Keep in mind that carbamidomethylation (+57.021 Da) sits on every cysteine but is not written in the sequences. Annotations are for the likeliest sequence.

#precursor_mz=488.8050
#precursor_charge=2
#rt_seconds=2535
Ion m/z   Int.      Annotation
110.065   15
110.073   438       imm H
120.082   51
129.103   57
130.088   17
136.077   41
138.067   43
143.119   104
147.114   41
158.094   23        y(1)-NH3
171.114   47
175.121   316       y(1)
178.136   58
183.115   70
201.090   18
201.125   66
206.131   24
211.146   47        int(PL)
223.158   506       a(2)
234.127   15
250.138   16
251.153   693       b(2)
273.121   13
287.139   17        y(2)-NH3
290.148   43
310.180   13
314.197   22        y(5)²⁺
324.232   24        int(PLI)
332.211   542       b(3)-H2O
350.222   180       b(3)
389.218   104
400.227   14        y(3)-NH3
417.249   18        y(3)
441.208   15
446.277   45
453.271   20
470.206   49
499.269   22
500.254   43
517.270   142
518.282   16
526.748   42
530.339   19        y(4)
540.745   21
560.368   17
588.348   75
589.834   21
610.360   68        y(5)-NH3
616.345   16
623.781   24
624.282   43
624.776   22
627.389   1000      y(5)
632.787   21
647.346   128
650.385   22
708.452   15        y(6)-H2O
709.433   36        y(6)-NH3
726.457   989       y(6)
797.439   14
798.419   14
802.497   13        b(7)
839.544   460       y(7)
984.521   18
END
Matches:
  HLVPLIER [99%]
PTMs: none; Elemental formula: C45H77N13O11; Calculated mass: 975.5866 Da; Explained intensity: 76%; Bond coverage: 6 of 7; Measured neutral mass: 975.595 Da; Residues whose order the peaks leave open: I6-E7

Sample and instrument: This one is from Homo sapiens. Fragmentation method: HCD.